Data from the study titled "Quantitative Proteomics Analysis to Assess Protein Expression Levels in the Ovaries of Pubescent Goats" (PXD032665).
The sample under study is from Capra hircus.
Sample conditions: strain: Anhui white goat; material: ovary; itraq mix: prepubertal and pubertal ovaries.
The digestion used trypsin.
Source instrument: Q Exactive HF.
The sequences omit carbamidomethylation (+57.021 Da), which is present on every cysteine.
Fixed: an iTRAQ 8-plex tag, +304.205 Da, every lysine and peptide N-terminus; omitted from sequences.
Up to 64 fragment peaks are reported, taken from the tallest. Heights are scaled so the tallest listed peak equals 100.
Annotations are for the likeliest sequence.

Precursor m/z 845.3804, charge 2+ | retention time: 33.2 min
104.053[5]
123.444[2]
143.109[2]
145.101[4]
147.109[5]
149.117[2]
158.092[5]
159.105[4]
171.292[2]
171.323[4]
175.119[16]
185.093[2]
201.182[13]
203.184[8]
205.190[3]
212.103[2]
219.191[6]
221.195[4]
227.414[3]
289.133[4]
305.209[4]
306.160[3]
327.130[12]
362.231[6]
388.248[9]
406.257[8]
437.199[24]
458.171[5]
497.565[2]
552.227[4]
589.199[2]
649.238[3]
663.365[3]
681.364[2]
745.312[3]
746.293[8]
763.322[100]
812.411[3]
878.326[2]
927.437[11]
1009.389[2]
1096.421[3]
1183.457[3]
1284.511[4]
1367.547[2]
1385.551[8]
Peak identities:
mz,ion
104.053,imm M
158.092,y1-NH3
175.119,y1
212.103,int. PN
289.133,y2-NH3
306.160,y2
327.130,int. DPN
406.257,b1
437.199,y3
458.171,int. MDPN
552.227,y4
649.238,y5-NH3
663.365,b4-H2O
681.364,b4
745.312,y6-H2O
746.293,y6-NH3
763.322,y6
812.411,b5
927.437,b6
1009.389,y8
1096.421,y9
1183.457,y10
1284.511,y11
Best candidate: TTSSMDPNDMMR (prob. 99%)
Monoisotopic mass: 1688.7475 Da; Mass error: -0.7 ppm; Bonds covered: 10 of 11